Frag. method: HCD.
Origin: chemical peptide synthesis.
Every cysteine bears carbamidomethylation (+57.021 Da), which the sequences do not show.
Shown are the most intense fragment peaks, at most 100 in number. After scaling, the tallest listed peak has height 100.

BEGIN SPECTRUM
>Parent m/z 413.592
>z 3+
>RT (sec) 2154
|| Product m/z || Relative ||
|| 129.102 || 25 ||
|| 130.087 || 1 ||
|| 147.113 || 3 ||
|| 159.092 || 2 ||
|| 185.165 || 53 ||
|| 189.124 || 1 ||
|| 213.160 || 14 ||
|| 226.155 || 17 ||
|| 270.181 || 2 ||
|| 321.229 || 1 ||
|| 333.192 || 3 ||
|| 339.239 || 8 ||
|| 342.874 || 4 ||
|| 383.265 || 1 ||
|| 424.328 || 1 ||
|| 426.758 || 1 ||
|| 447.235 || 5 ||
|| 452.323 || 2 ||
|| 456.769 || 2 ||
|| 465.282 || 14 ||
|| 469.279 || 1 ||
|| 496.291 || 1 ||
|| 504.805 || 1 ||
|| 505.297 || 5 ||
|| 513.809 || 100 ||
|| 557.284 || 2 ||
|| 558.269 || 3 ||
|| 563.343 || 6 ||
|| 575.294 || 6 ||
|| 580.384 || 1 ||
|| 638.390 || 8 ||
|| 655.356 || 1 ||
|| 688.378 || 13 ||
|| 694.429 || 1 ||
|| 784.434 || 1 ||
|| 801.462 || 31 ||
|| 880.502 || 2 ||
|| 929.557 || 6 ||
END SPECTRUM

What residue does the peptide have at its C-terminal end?
Lysine, i.e. K.

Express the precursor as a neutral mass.
M = (m/z − 1.00728) × 3 = 1237.754 Da.

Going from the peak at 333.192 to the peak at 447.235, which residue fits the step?
The step is 114.043; asparagine (N) has residue mass 114.043 and matches it.

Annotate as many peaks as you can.
147.113: y1 +K
333.192: y2 +W
447.235: y3 +N
575.294: y4 +Q
688.378: y5 +I
801.462: y6 +L
929.557: y7 +K
465.282: y7^2
513.809: y8^2 +P
342.874: y8^3
563.343: y9^2 +V
213.160: b2 +IV
129.102: y1-H2O
130.087: y1-NH3
557.284: y4-H2O
558.269: y4-NH3
784.434: y6-NH3
456.769: y7-NH3^2
505.297: y8-NH3^2
185.165: a2
226.155: int PK
339.239: int PKL
452.323: int PKLI
469.279: int LIQN
580.384: int PKLIQ
694.429: int PKLIQN
159.092: W immonium

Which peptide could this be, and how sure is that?
IVPKLIQNWK
Certainty: secure, 99%